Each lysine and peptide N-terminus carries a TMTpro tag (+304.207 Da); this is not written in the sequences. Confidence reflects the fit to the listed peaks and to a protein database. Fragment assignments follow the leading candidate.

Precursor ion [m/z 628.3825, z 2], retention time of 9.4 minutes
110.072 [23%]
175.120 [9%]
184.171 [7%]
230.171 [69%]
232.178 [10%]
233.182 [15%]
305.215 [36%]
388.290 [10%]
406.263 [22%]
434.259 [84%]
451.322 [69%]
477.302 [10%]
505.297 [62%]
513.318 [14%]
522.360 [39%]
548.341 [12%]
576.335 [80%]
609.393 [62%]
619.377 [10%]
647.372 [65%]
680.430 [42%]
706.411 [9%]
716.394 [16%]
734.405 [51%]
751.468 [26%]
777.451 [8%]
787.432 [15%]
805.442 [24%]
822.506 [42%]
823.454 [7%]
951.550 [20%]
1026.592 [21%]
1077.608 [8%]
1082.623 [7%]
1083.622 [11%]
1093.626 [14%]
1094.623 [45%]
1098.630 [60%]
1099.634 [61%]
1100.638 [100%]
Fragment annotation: 451.322 [y1]; 522.360 [y2]; 609.393 [y3]; 680.430 [y4]; 751.468 [y5]; 822.506 [y6]; 434.259 [b1]; 505.297 [b2]; 576.335 [b3]; 647.372 [b4]; 734.405 [b5]; 805.442 [b6]; 716.394 [b5-H2O]; 787.432 [b6-H2O]; 406.263 [a1]; 477.302 [a2]; 548.341 [a3]; 706.411 [a5]; 777.451 [a6]; 619.377 [precursor-H2O 2+]; 305.215 [intact tag]
Match: EAAASAK 0.99
Modifications: only the fixed ones
Elemental formula: C42[13C]14H96N10[15N]4O17
Precursor error: +6.0 ppm
Intensity explained: 61%
Backbone bonds with an ion: 6 of 6
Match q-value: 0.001
Taxon: Mus musculus
Precursor neutral mass: 1254.750 Da

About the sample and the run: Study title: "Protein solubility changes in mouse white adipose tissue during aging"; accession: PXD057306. The sample under study is from Mus musculus. The sample: run type: fraction series; material: white adipose tissue; fraction: basic pH reverse phase fraction 19. The protease used was trypsin. The fragmentation method was HCD, and the measurements were made on Q Exactive HF.